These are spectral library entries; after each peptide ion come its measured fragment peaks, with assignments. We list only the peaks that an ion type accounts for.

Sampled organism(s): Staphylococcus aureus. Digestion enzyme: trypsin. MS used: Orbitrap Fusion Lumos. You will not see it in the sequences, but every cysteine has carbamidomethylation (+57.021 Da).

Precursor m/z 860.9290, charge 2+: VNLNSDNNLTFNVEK
m=129.102 i=5 <y1-H2O>;
m=130.086 i=4 <y1-NH3>;
m=147.113 i=9 <y1>;
m=186.123 i=10 <a2>;
m=197.092 i=15 <b2-NH3>;
m=200.139 i=15 <internal NL-CO>;
m=214.118 i=100 <b2>;
m=228.134 i=17 <internal NL>;
m=258.145 i=17 <y2-H2O>;
m=262.119 i=4 <internal FN>;
m=276.156 i=20 <y2>;
m=327.203 i=15 <b3>;
m=342.178 i=7 <internal NLN>;
m=363.167 i=8 <internal TFN>;
m=375.224 i=14 <y3>;
m=441.245 i=4 <b4>;
m=462.235 i=5 <internal TFNV>;
m=472.240 i=5 <y4-NH3>;
m=489.268 i=39 <y4>;
m=636.336 i=48 <y5>;
m=737.384 i=69 <y6>;
m=850.468 i=31 <y7>;
m=854.358 i=5 <b8-NH3>;
m=947.479 i=6 <y8-NH3>;
m=964.512 i=27 <y8>;
m=967.445 i=4 <b9-NH3>;
m=1061.531 i=7 <y9-NH3>;
m=1078.554 i=37 <y9>;
m=1176.552 i=5 <y10-NH3>;
m=1193.580 i=37 <y10>;
m=1262.601 i=7 <y11-H2O>;
m=1263.591 i=14 <y11-NH3>;
m=1280.612 i=74 <y11>;
m=1376.643 i=6 <y12-H2O>;
m=1377.633 i=30 <y12-NH3>;
m=1394.654 i=74 <y12>;
m=1490.719 i=7 <y13-NH3>;
m=1507.740 i=22 <y13>
Est. probability: 99%

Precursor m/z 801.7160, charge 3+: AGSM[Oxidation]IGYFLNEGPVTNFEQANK
m=120.080 i=12 <imm. F>;
m=129.101 i=9 <y1-H2O>;
m=136.075 i=9 <imm. Y>;
m=147.112 i=6 <y1>;
m=155.081 i=6 <internal GP>;
m=169.133 i=15 <internal PV-CO>;
m=186.086 i=4 <internal AN>;
m=197.128 i=6 <internal PV>;
m=216.097 i=9 <b3>;
m=226.081 i=5 <internal NE-H2O>;
m=228.133 i=7 <internal LN>;
m=244.092 i=11 <internal NE>;
m=261.156 i=12 <y2>;
m=332.192 i=14 <y3>;
m=345.122 i=9 <b4-H2O>;
m=363.132 i=10 <b4>;
m=368.160 i=7 <internal GYF>;
m=405.177 i=7 <internal FEQ>;
m=412.219 i=7 <b5-CH4SO>;
m=443.226 i=7 <y4-NH3>;
m=448.221 i=11 <a5>;
m=460.251 i=13 <y4>;
m=476.216 i=7 <b5>;
m=571.281 i=4 <y5-H2O>;
m=589.294 i=14 <y5>;
m=632.304 i=6 <b7-CH4SO>;
m=668.307 i=5 <a7>;
m=678.291 i=9 <b7-H2O>;
m=696.303 i=17 <b7>;
m=736.362 i=26 <y6>;
m=779.370 i=9 <b8-CH4SO>;
m=815.375 i=9 <a8>;
m=825.359 i=9 <b8-H2O>;
m=833.378 i=6 <y7-NH3>;
m=843.369 i=24 <b8>;
m=850.404 i=40 <y7>;
m=934.425 i=8 <y8-NH3>;
m=938.443 i=6 <b9-H2O>;
m=951.453 i=100 <y8>;
m=955.462 i=45 <y17-H2O++>;
m=1050.521 i=21 <y9>;
m=1070.495 i=6 <b10>;
m=1129.558 i=10 <y10-H2O>;
m=1147.574 i=84 <y10>;
m=1187.575 i=8 <y11-NH3>;
m=1204.593 i=55 <y11>;
m=1256.567 i=8 <b12>;
m=1315.629 i=8 <y12-H2O>;
m=1333.643 i=12 <y12>;
m=1447.684 i=7 <y13>
Est. probability: 99%

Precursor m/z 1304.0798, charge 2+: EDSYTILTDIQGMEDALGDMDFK
m=120.081 i=9 <imm. F>;
m=129.102 i=9 <y1-H2O>;
m=136.075 i=36 <imm. Y>;
m=147.113 i=16 <y1>;
m=197.129 i=10 <internal TI-H2O>;
m=215.138 i=22 <internal TI>;
m=227.066 i=10 <b2-H2O>;
m=242.149 i=10 <internal IQ>;
m=245.076 i=12 <b2>;
m=294.180 i=36 <y2>;
m=314.100 i=29 <b3-H2O>;
m=316.111 i=15 <internal EDA>;
m=328.223 i=12 <internal TIL>;
m=330.165 i=12 <internal LTD>;
m=409.208 i=23 <y3>;
m=477.162 i=13 <b4-H2O>;
m=540.249 i=52 <y4>;
m=578.212 i=61 <b5-H2O>;
m=691.296 i=32 <b6-H2O>;
m=709.307 i=23 <b6>;
m=712.295 i=96 <y6>;
m=825.377 i=46 <y7>;
m=896.417 i=97 <y8>;
m=905.427 i=15 <b8-H2O>;
m=1011.431 i=23 <y9>;
m=1328.546 i=100 <y12>;
m=1439.587 i=37 <y13-NH3>;
m=1898.850 i=11 <y17>
Est. probability: 99%